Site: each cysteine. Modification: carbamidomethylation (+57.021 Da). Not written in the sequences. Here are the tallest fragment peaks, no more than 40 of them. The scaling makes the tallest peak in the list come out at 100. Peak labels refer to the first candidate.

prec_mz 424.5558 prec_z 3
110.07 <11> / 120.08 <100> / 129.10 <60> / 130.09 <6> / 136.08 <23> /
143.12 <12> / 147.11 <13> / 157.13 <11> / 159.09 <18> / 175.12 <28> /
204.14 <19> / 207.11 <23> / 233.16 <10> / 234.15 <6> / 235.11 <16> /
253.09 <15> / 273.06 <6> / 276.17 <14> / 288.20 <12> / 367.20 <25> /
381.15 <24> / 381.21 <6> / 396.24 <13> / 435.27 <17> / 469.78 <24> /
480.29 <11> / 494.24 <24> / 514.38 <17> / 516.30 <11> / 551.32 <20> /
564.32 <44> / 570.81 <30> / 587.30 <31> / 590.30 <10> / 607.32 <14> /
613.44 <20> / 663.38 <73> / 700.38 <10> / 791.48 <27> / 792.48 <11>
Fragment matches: 120.08: F immonium, 175.12: y(1), 276.17: int FK, 288.20: y(2), 396.24: y(6) 2+, 435.27: y(3), 469.78: y(7) 2+, 564.32: y(4), 570.81: y(9) 2+, 663.38: y(5), 791.48: y(6)
Peptide candidates:
1. MSDFKVEFLR 99%
Theoretical neutral mass: 1270.6380 Da; Protein's organism: Homo sapiens

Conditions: Derived from Homo sapiens. Fragmentation = HCD.